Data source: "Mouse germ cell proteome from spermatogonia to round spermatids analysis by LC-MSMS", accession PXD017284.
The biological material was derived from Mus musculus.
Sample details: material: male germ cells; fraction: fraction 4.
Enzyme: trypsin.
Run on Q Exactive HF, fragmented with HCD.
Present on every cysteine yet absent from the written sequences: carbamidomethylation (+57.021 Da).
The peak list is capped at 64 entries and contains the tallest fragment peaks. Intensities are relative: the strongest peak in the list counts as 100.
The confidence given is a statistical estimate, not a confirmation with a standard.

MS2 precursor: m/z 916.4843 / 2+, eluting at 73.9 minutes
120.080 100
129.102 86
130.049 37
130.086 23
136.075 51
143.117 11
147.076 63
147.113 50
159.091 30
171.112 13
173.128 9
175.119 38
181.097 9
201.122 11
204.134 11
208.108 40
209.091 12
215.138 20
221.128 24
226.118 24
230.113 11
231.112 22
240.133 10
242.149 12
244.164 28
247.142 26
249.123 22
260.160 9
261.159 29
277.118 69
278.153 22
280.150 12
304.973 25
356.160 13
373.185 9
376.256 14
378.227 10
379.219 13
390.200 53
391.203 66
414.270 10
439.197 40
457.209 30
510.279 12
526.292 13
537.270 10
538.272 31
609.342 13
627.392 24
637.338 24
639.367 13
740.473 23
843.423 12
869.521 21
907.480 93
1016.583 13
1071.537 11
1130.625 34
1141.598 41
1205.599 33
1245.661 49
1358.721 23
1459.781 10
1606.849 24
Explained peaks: y1 147.113, y2 204.134, y4 414.270, y6 627.392, y7 740.473, y8 869.521, y9 1016.583, y10 1130.625, y11 1245.661, y12 1358.721, y13 1459.781, y14 1606.849, b2 226.118, b3 373.185, b15^2 843.423, y1-H2O 129.102, y1-NH3 130.086, b2-H2O 208.108, b2-NH3 209.091, b3-NH3 356.160, b4-NH3 457.209, parent-H2O^2 907.480, internal FEI 390.200, imm F 120.080
Candidate sequences:
  QPFTIDNFEIGRPLGK (confidence 99%)
Mods: none; Formula: C84H130N22O24; Error: -4.8 ppm; Species: Mus musculus; Measured neutral mass: 1830.954 Da; Order not shown by the fragments: Q1-P2, G11-R12, P13-L14